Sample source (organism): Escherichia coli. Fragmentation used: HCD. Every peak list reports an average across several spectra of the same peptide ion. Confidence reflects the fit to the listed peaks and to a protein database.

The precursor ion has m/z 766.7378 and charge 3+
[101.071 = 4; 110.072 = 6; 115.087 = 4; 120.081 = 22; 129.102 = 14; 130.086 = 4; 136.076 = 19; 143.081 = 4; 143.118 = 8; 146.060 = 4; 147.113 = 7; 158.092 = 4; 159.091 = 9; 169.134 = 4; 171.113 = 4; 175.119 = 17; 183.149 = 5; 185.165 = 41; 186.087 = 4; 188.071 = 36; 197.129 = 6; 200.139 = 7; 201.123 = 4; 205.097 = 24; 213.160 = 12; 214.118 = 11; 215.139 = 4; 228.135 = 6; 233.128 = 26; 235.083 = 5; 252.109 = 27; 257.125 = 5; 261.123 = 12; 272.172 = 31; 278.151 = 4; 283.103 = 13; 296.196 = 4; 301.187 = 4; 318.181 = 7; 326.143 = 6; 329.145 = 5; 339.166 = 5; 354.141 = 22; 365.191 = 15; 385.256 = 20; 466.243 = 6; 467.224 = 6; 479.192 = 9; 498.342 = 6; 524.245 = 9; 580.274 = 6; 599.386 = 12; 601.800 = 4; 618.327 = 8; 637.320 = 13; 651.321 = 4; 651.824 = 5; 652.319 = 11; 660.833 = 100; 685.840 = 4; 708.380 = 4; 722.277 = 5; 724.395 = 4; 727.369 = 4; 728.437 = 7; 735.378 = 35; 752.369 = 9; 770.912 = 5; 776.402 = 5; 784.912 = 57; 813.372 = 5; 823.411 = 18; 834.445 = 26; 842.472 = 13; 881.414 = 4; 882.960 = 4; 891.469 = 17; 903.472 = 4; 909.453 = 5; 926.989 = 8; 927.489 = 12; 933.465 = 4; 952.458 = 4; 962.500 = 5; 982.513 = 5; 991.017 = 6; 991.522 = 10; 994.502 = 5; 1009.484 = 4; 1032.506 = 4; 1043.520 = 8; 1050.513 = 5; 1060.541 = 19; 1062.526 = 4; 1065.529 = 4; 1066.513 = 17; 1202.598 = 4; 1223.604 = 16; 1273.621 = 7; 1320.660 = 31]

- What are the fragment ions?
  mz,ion
205.097,y1
318.181,y2
252.109,b2
365.191,b3
466.243,b4
881.414,b8
952.458,b9
1065.529,b10
1202.598,b11
601.800,b11(2+)
1273.621,b12
637.320,b12(2+)
685.840,b13(2+)
735.378,b14(2+)
784.912,b15(2+)
834.445,b16(2+)
891.469,b17(2+)
926.989,b18(2+)
962.500,b19(2+)
991.017,b20(2+)
235.083,b2-17
776.402,b15-17(2+)
882.960,b17-17(2+)
982.513,b20-17(2+)
257.125,int NAA
296.196,int PVV
101.071,imm Q
110.072,imm H
159.091,imm W
927.489,b18(2+)+i
991.522,b20(2+)+i

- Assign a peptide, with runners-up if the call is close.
  NHLTGETQALHAPVVVNAAGIW 99%